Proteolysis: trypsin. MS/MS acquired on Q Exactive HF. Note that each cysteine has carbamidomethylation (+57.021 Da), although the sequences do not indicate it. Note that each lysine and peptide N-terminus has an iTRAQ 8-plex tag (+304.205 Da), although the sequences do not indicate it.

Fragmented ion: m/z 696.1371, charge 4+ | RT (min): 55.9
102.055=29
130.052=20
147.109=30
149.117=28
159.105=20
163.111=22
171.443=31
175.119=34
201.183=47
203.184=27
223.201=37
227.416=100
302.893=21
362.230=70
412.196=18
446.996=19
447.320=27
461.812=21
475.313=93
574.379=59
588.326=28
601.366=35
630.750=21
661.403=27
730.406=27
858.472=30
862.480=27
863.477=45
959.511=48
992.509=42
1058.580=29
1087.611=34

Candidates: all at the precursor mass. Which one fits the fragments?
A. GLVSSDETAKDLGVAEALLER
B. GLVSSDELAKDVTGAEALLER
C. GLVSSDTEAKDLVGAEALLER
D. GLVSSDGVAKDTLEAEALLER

Option B. Ion types: b and y; matched: 8 for A, 12 for B, 8 for C and 8 for D.

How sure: very high, 99%
Identified fragments: 175.119: y1 | 601.366: y5 | 730.406: y6 | 858.472: y8 | 959.511: y9 | 1058.580: y10 | 362.230: b1 | 475.313: b2 | 574.379: b3 | 863.477: b6 | 992.509: b7 | 862.480: b11^2 | 1087.611: b8-18 | 447.320: a2 | 102.055: Imm-E